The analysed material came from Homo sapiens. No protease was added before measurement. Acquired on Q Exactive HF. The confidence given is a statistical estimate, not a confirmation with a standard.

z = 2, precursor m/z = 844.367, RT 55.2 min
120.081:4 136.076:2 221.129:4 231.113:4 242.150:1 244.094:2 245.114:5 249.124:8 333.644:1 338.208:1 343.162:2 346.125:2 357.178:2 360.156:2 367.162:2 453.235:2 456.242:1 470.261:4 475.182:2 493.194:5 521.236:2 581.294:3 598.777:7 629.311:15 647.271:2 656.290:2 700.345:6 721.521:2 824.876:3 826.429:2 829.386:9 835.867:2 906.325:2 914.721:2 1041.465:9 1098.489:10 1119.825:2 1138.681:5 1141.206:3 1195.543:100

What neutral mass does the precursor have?
Neutral mass = 2 × (m/z − 1.00728) = 1686.719 Da.

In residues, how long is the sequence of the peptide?
15 amino acid residues.

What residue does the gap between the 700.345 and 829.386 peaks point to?
The two peaks differ by 129.041; this matches glutamate (E), residue mass 129.043.

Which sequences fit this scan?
{"FTEDPGPDEAPRMPE": "99%"}

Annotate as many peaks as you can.
imm(F): 120.081
a2: 221.129
b2-H2O: 231.113
y2: 245.114
b2: 249.124
internal TED: 346.125
b3-H2O: 360.156
internal DPGP: 367.162
internal APRM: 456.242
b4-H2O: 475.182
b4: 493.194
y9++: 521.236
y5: 629.311
b6: 647.271
y6: 700.345
y7: 829.386
y9: 1041.465
y10: 1098.489
y11: 1195.543